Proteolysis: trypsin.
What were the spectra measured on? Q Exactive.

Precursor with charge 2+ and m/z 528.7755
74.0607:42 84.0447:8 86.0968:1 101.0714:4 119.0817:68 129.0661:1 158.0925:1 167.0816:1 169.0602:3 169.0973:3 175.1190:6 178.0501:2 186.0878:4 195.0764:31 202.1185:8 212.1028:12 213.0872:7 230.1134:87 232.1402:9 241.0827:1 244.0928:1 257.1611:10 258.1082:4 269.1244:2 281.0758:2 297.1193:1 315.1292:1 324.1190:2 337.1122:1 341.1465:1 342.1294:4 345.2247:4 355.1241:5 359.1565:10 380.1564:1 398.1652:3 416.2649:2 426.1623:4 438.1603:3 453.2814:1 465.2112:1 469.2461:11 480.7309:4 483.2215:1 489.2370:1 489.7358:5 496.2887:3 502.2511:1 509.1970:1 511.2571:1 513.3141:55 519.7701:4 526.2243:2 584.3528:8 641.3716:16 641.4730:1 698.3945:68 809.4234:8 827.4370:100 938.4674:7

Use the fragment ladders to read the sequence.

The uncharged mass of the precursor at m/z 528.7755 (2+) is 1055.536 Da.

y fragments, read from the C-terminus, starting with one water and one proton (19.018):
y1 175.1190: +156.1012 = R
y2 232.1402: +57.0212 = G
y3 345.2247: +113.0845 = L/I
y4 416.2649: +71.0402 = A
y5 513.3141: +97.0492 = P
y6 584.3528: +71.0387 = A
y7 641.3716: +57.0188 = G
y8 698.3945: +57.0229 = G
y9 827.4370: +129.0425 = E
From the final y ion to the whole peptide (MH+): 229.11 = a mass that would fit Q + T

From the N-terminus, the b series, with one proton (1.007) as its origin:
b2 230.1134: +229.1061 = a mass that would fit Q + T
b3 359.1565: +129.0431 = E

That gives [gap 229.1061]EGGAPALGR; these steps do not settle the rest. L stands for leucine or isoleucine, which have the same mass.

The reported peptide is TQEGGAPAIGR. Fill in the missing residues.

The gap of 229.1061 is TQ, calculated 229.106.
Total: 1055.536 Da calculated, 1055.536 Da from the precursor.

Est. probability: 99%
Ion assignments: 74.06: a1+, 84.04: imm. E-H2O, 86.10: imm. L/I, 101.07: imm. Q, 129.07: int. GA, 158.09: y1-NH3+, 169.10: int. AP, 175.12: y1+, 186.09: int. GGA, 202.12: a2+, 212.10: b2-H2O+, 213.09: b2-NH3+, 230.11: b2+, 232.14: y2+, 244.09: int. EGG, 257.16: y5++, 258.11: int. QE, 297.12: int. QEG-H2O, 315.13: int. QEG, 341.15: b3-H2O+, 342.13: b3-NH3+, 345.22: y3+, 359.16: b3+, 398.17: b4-H2O+, 416.26: y4+, 469.25: y10-H2O++, 496.29: y5-NH3+, 513.31: y5+, 519.77: precursor-H2O++, 526.22: b6-H2O+, 584.35: y6+, 641.37: y7+, 698.39: y8+, 809.42: y9-H2O+, 827.44: y9+, 938.47: y10-NH3+